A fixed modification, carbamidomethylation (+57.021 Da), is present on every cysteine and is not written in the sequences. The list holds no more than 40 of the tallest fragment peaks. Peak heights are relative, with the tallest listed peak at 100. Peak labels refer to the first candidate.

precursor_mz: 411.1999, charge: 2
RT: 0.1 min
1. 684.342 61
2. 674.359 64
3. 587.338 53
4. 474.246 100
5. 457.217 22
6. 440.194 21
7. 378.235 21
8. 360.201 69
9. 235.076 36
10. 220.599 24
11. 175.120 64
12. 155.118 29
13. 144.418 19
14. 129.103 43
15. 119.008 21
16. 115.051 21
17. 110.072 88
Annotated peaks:
* 175.12 = y1+ +R
* 360.20 = y3+ +GQ
* 474.25 = y4+ +N
* 674.36 = y6+ +SL
* 235.08 = b2+ +M[+15.9949]S
* 457.22 = y4-NH3+
Peptide: M[+15.9949]SLNGQR (99%)
Elemental formula: C31H56N12O12S
Theoretical neutral mass: 820.3861 Da
Explained intensity: 47%
Bond coverage: 5 of 6
Organism: Homo sapiens
Order not fixed by the main ion series: G5-Q6

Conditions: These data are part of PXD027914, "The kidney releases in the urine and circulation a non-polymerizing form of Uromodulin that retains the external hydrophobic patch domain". The sample was prepared from Homo sapiens. Recorded for this sample: material: urine; method: Orbitrap Exploris 480, FAIMS 3 compensation voltages, 180 min gradient. The protease here was trypsin. The fragments were produced by HCD.